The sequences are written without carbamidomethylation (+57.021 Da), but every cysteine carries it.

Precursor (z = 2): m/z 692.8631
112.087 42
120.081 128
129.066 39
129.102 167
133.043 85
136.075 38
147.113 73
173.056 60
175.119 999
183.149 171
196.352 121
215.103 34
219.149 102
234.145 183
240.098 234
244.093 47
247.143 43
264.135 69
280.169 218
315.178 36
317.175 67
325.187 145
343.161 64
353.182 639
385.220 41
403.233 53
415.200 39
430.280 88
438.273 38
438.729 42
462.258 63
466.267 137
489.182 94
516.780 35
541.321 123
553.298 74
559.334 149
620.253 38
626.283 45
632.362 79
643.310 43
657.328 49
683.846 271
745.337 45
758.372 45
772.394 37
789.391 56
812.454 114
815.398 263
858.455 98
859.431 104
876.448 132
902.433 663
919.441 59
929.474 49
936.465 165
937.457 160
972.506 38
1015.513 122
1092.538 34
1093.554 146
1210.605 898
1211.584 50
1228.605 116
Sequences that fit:
1. [Gln->pyro-Glu]-QQLLSGTDRLDR (prob. 0.99)
Modifications: cyclisation to pyroglutamate on the N-terminus
Formula: C57H97N19O21
Matched intensity: 55%
Bond coverage: 7 of 11
Ions assigned: y1+ (175.119), b11+ (1210.605), y8-NH3+ (902.433), b3+ (353.182), y7-NH3+ (815.398), b2+ (240.098), y4+ (559.334), a3+ (325.187), b4+ (466.267), y4-H2O+ (541.321), y9-NH3+ (1015.513), b5+ (553.298), y3+ (403.233), y5-NH3+ (657.328), y6-NH3+ (758.372), immonium R-NH3 (112.087), y3-H2O+ (385.220), a4+ (438.273), y9++ (516.780)

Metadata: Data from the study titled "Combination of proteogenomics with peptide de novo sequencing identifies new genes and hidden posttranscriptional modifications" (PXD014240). This one is from Sordaria macrospora. Conditions of this sample: strain: R19027 (wild type); genotype: wild type; genome: PRJNA391581; material: mycelium; time: 7 days; medium: BMM liquid medium; method: trypsin digestion, pH 8. Digestion protease: trypsin.